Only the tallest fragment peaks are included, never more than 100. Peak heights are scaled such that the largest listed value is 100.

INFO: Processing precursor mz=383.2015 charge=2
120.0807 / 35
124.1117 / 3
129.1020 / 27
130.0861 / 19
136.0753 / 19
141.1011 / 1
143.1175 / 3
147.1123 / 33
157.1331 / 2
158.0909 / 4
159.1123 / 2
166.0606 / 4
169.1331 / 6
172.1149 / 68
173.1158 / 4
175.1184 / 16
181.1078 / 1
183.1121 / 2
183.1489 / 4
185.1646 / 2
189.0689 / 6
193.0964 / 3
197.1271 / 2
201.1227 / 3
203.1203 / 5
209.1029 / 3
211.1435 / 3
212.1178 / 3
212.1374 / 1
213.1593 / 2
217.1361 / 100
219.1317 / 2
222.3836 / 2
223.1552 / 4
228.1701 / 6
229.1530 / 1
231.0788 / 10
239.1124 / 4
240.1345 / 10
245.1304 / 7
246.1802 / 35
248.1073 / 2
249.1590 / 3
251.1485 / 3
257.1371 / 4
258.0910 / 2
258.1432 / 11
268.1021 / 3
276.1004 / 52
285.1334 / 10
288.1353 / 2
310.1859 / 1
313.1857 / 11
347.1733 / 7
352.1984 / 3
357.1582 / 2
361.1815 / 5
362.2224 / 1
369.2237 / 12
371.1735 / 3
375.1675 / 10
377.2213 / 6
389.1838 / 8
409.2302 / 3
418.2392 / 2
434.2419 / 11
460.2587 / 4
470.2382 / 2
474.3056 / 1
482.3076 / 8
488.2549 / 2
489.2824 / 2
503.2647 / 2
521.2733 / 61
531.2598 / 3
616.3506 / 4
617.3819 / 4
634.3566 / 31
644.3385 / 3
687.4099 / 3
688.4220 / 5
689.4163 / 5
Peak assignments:
y1 +K 147.1123
y2 +V 246.1802
y3 +M 377.2213
y4 +G 434.2419
y5 +S 521.2733
y6 +L 634.3566
b2 +ML 245.1304
b4 +SG 389.1838
y1-H2O 129.1020
y1-NH3 130.0861
y2-H2O 228.1701
y2-NH3 229.1530
y5-H2O 503.2647
y6-H2O 616.3506
b4-H2O 371.1735
a2 217.1361
int(LS-H2O) 183.1121
int(GM) 189.0689
int(LS) 201.1227
int(LSG-H2O) 240.1345
int(SGM-H2O) 258.0910
int(LSG) 258.1432
int(SGM) 276.1004
int(GMV) 288.1353
int(SGMV) 375.1675
Suggested sequence: MLSGMVK - almost certain
Mods: none
Calculated mass: 764.3925 Da
Precursor mass error: -5.2 ppm
Share of listed intensity explained: 58%
Organism: Mus musculus
Neutral mass: 764.388 Da
Order not fixed by the main ion series: none

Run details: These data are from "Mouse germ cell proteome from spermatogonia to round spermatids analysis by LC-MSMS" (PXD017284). organism=Mus musculus. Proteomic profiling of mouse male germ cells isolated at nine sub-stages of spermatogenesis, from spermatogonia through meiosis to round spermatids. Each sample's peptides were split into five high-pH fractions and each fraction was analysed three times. Sample details: material: male germ cells; fraction: fraction 5. For digestion, trypsin was used. Data were collected with HCD fragmentation on Q Exactive HF.